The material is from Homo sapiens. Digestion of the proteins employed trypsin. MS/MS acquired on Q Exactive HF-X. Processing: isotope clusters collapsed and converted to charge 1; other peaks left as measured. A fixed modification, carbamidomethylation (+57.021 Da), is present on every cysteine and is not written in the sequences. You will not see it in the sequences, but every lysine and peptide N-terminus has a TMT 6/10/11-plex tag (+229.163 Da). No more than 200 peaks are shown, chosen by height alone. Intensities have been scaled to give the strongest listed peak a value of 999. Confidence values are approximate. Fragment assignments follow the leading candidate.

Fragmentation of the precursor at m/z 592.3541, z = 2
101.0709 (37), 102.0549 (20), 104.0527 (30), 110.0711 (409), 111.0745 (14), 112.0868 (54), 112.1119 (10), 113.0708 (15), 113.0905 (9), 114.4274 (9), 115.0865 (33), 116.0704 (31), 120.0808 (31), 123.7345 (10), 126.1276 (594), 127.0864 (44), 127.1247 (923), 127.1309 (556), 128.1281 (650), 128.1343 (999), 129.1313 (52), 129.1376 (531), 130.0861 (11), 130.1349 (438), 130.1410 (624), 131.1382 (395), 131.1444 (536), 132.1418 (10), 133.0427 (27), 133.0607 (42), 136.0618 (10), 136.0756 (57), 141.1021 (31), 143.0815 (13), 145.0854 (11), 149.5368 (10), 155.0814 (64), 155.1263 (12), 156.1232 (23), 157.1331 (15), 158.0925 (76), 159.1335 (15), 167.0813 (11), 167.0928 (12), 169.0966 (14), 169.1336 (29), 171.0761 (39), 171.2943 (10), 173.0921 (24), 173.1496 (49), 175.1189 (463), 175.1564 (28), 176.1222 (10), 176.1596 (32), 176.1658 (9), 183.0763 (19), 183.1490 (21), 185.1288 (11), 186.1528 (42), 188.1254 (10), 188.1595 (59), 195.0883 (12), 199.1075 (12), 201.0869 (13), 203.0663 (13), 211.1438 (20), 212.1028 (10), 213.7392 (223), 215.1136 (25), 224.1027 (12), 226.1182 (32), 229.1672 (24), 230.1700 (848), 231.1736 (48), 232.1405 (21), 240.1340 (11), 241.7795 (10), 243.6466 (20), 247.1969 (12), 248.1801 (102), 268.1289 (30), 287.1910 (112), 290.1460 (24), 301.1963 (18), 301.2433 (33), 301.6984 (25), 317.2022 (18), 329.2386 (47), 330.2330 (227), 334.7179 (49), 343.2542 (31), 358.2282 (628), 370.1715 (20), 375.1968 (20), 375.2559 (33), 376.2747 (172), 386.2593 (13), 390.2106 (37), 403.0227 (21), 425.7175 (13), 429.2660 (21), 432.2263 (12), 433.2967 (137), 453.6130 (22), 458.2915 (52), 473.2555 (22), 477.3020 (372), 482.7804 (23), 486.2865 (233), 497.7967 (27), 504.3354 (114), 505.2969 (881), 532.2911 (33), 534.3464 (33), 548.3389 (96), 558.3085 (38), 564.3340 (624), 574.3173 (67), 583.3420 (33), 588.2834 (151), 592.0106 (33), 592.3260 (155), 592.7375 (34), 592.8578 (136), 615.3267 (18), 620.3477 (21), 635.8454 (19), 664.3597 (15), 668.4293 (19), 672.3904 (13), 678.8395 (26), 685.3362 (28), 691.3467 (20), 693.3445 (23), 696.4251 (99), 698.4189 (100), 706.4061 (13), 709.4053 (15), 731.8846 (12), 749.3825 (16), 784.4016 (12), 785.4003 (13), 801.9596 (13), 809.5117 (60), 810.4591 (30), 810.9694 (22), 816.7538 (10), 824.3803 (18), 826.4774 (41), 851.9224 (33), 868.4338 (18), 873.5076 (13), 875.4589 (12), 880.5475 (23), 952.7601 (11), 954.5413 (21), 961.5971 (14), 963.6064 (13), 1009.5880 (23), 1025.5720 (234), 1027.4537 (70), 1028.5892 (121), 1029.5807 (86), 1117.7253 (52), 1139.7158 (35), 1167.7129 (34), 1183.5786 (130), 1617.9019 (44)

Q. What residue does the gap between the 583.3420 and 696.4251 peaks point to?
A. The match is leucine or isoleucine (L/I): gap 113.0831, residue mass 113.0841.

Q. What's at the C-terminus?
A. It is arginine (R).

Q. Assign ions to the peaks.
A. 175.12 [y1] | 375.20 [y3] | 698.42 [y6] | 826.48 [y7] | 358.23 [b1] | 486.29 [b2] | 583.34 [b3] | 696.43 [b4] | 809.51 [b5] | 880.55 [b6] | 1009.59 [b7] | 158.09 [y1-NH3] | 330.23 [a1] | 458.29 [a2] | 668.43 [a4] | 101.07 [Imm-Q] | 102.05 [Imm-E] | 112.09 [Imm-R-NH3] | 230.17 [cleaved tag] | 126.13 [reporter] | 127.12 [reporter] | 127.13 [reporter] | 128.13 [reporter] | 128.13 [reporter] | 129.13 [reporter] | 129.14 [reporter] | 130.13 [reporter] | 130.14 [reporter] | 131.14 [reporter] | 131.14 [reporter] | 113.09 [Imm-R-NH3 M+1] | 132.14 [reporter M+1] | 176.12 [y1 M+1] | 231.17 [cleaved tag M+1]

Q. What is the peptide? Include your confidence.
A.
1) QQPILAER, probability 98%